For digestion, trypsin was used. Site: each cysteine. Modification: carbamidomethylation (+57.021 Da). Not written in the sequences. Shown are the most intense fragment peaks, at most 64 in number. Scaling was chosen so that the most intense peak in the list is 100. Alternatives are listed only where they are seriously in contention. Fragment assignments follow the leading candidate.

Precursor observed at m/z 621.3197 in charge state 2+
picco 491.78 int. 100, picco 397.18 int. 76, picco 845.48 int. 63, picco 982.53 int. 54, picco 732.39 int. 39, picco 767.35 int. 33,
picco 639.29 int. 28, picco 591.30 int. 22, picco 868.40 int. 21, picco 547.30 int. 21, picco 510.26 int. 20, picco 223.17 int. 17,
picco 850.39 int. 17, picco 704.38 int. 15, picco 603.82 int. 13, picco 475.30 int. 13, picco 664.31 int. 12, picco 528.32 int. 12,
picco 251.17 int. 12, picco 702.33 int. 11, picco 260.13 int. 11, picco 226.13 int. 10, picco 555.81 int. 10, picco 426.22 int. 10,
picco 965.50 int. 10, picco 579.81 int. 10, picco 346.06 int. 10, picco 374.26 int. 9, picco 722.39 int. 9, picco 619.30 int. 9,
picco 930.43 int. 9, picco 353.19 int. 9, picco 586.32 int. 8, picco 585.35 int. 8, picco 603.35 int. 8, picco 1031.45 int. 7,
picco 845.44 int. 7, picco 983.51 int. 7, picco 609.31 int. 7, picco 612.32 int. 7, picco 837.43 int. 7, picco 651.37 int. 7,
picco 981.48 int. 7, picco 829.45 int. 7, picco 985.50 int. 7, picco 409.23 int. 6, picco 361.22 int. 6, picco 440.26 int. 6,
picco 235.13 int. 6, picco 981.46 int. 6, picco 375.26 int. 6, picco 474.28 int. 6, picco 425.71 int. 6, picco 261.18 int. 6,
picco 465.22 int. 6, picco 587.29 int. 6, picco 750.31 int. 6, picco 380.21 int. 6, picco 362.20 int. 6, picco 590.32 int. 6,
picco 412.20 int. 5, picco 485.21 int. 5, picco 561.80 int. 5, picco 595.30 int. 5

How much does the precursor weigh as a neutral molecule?
A neutral mass of 1240.625 Da follows from (m/z − 1.00728) × 2.

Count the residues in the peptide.
Length: 10 residues.

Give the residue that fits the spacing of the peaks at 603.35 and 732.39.
gap=129.04; residue=glutamate (E); residue mass=129.04

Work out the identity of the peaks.
- y5-NH3, 586.32
- y5, 603.35
- precursor-H2O^2+, 612.32
- b5, 639.29
- y6, 732.39
- b6, 767.35
- y7, 845.48
- b7-H2O, 850.39
- b7, 868.40
- y8-NH3, 965.50
- b8, 981.48
- y8, 982.53

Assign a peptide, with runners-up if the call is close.
MQHLEQTLNK
Posterior probability: 99%
Runners-up: none

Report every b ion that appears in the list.
b5, b6, b7 and b8.

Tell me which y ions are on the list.
y5, y6, y7 and y8.

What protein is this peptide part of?
Alpha-1-antitrypsin 1-2 (Serpina1b, P22599), residues 278 to 287; number of other genes with the same peptide: 2.